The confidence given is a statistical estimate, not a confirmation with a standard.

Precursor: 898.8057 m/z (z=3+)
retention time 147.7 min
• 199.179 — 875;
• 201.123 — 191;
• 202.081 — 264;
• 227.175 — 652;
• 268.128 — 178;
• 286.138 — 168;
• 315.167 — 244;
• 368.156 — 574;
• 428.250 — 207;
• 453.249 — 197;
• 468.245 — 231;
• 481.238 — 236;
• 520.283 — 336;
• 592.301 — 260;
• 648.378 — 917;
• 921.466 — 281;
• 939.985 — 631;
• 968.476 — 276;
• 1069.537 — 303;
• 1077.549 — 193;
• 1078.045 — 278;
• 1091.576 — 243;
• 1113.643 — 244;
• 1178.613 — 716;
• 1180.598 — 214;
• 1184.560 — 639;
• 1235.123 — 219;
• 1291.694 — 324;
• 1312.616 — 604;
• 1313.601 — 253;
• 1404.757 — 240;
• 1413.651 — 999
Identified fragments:
520.283: y4
648.378: y5 +K
921.466: y8 +SAD
1091.576: y10 +GL
1178.613: y11 +S
1291.694: y12 +L
1404.757: y13 +L
939.985: y17^2
1077.549: y20^2 +SST
227.175: b2 +LI
428.250: b4 +SN
199.179: a2
201.123: internal-IS
202.081: internal-SN
268.128: internal-STP-H2O
286.138: internal-STP
315.167: internal-ISN
1078.045: y20^2 M+1
Candidate: LISNLSSTPM(ox)ETLLSGLSADKPFTR - 90%
Modified residues: oxidation on M10
Monoisotopic mass: 2693.3946 Da
Precursor error: +0.3 ppm
Matched intensity: 57%
Protein match: Nucleoporin NDC1 (NDC1, P32500)
Organism: Saccharomyces cerevisiae
Precursor neutral mass: 2693.395 Da

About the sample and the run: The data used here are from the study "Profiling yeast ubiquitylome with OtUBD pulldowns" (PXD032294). The sample was prepared from Saccharomyces cerevisiae. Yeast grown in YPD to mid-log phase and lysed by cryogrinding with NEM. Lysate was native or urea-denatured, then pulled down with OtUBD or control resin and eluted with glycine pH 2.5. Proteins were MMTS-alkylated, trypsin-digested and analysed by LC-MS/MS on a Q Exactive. Recorded for this sample: material: whole cell lysate, affinity pulldown eluate; medium: YPD; time: mid-exponential phase. Proteolysis: trypsin. Instrument used: Q Exactive.